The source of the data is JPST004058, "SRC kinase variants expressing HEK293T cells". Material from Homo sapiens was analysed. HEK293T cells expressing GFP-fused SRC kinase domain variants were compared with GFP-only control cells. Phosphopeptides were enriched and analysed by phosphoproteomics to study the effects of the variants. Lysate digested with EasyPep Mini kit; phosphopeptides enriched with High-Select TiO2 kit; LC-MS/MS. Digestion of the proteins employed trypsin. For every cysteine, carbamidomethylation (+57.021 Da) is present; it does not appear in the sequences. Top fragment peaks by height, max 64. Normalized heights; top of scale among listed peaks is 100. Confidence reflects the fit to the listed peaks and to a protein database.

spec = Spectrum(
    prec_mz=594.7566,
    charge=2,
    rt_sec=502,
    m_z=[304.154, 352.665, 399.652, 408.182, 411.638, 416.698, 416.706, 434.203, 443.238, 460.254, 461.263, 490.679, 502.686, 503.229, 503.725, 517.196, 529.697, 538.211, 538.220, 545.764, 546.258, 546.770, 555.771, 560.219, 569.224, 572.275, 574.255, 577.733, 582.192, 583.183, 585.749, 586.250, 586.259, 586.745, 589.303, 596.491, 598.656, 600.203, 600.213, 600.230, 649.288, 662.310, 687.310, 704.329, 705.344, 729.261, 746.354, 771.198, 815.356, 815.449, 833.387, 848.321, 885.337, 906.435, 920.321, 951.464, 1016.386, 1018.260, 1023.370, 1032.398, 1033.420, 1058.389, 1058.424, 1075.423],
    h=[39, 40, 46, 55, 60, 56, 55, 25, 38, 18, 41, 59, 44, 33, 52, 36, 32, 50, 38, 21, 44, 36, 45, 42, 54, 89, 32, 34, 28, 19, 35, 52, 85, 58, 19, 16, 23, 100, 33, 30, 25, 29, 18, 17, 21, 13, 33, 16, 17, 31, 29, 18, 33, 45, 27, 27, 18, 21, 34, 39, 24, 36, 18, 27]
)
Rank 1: IY[Phospho]QDERER
Estimated probability: 99%
Monoisotopic mass: 1187.4972 Da
Precursor error: +1.2 ppm
Share of listed intensity explained: 35%
Bonds covered: 6 of 7
Matched peaks: 600.203 (b4), 572.275 (y4-NH3), 416.698 (y6++), 408.182 (y6-NH3++), 586.250 (precursor-NH3++), 538.211 (y7++), 352.665 (y5++), 443.238 (y3-NH3), 1058.389 (y7-NH3), 585.749 (precursor-H2O++), 885.337 (b6), 529.697 (y7-NH3++), 582.192 (b4-H2O), 1075.423 (y7), 545.764 (precursor-H3PO4++), 583.183 (b4-NH3), 589.303 (y4), 460.254 (y3), 687.310 (y5-NH3), 704.329 (y5), 815.356 (y6-NH3), 729.261 (b5)